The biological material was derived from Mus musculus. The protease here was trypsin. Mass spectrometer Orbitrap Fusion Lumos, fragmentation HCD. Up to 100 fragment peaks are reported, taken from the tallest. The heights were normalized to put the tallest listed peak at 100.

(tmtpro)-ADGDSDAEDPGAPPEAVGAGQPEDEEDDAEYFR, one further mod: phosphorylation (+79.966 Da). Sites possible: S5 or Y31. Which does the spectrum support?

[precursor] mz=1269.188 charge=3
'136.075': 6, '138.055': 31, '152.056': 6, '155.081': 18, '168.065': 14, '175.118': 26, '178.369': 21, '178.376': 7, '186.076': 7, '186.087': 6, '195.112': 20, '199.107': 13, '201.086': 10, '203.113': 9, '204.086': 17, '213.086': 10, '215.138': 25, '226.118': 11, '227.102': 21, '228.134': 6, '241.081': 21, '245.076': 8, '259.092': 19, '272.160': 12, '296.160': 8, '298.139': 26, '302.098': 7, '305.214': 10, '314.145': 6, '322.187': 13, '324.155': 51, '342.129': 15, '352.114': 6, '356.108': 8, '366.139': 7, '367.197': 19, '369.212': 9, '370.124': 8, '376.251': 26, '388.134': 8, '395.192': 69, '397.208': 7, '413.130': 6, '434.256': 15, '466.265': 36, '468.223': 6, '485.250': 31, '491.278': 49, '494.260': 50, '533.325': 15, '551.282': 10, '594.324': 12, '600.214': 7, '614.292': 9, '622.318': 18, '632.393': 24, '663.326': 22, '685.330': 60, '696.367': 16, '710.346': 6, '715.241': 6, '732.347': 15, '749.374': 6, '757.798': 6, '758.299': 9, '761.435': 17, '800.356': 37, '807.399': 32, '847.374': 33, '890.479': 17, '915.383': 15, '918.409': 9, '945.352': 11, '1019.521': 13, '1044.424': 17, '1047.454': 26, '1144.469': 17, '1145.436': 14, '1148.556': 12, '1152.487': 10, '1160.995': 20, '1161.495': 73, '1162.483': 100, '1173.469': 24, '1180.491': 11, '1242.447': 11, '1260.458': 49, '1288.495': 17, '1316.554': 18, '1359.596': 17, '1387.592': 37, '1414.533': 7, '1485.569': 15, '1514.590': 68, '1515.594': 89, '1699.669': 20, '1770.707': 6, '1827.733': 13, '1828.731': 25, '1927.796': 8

Site: S5. Peptide: (tmtpro)-ADGDS(ph)DAEDPGAPPEAVGAGQPEDEEDDAEYFR. Evidence: y5 at 685.330, b9 at 1260.458 and y12 at 1514.590. Fits S5. Does not fit Y31.

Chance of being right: 99%
Peak assignments: immonium Y (136.075); internal PG (155.081); y1 (175.118); internal GQ (186.087); internal PP (195.112); internal PE-CO (199.107); internal AE (201.086); internal DP (213.086); internal QP (226.118); internal PE (227.102); internal AVG (228.134); internal EE-H2O (241.081); internal ED (245.076); internal EE (259.092); internal PEA (298.139); internal DDA (302.098); tag ion (305.214); internal GAGQ (314.145); y2 (322.187); internal PPE (324.155); internal EDP (342.129); b1 (376.251); internal APPE (395.192); internal PEAV (397.208); y3-NH3 (468.223); y3 (485.250); b2 (491.278); internal PPEAV (494.260); internal PPEAVG (551.282); internal PEDEE (600.214); y4 (614.292); b4 (663.326); y5 (685.330); internal PEDEED (715.241); b5-H3PO4 (732.347); y12 2+ (757.798); y12 2+ iso1 (758.299); y6 (800.356); b6-H3PO4 (847.374); y7 (915.383); b7-H3PO4 (918.409); b6 (945.352); y8 (1044.424); b8-H3PO4 (1047.454); b8 (1145.436); y21-NH3 2+ (1152.487); y21 2+ (1160.995); b9-H3PO4 (1162.483); y9 (1173.469); b9-H2O (1242.447); b9 (1260.458); y10 (1288.495); b11-H3PO4 (1316.554); b12-H3PO4 (1387.592); b11 (1414.533); b12 (1485.569); y12 (1514.590); y12 iso1 (1515.594); y14 (1699.669); y15 (1770.707); y16 (1827.733); y16 iso1 (1828.731)